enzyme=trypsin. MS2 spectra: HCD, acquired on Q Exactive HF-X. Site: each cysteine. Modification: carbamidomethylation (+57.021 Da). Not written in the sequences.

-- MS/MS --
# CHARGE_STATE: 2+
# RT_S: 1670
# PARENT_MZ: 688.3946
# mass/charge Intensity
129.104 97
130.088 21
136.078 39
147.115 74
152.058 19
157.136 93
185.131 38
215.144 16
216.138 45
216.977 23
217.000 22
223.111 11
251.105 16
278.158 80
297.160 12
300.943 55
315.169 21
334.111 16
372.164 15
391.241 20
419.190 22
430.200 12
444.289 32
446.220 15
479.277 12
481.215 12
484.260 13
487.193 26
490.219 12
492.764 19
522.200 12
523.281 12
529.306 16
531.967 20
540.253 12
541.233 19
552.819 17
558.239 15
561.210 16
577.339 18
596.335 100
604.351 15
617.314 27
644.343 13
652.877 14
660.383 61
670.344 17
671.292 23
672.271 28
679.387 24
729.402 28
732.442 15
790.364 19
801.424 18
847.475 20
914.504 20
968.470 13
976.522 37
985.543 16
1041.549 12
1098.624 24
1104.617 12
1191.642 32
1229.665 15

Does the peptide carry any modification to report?
None to report.

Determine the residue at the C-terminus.
It is lysine (K).

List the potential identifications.
1. AISKEDKNVIMK (firm)

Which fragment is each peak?
129.104 = y_1-H2O; 130.088 = y_1-NH3; 147.115 = y_1; 157.136 = a_2; 185.131 = b_2; 216.138 = internal-SK; 278.158 = y_2; 391.241 = y_3; 484.260 = b_9-H2O++; 529.306 = b_5; 552.819 = y_9++; 596.335 = y_10++; 604.351 = y_5; 644.343 = y_11-NH3++; 652.877 = y_11++; 679.387 = p-H2O++; 732.442 = y_6; 847.475 = y_7; 976.522 = y_8; 985.543 = b_9; 1098.624 = b_10; 1104.617 = y_9; 1191.642 = y_10; 1229.665 = b_11

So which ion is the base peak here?
Ion y_10++ is the peak at m/z 596.335: the last 10 residues (SKEDKNVIMK), charge 2+.

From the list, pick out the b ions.
b2, b5, b9, b10 and b11.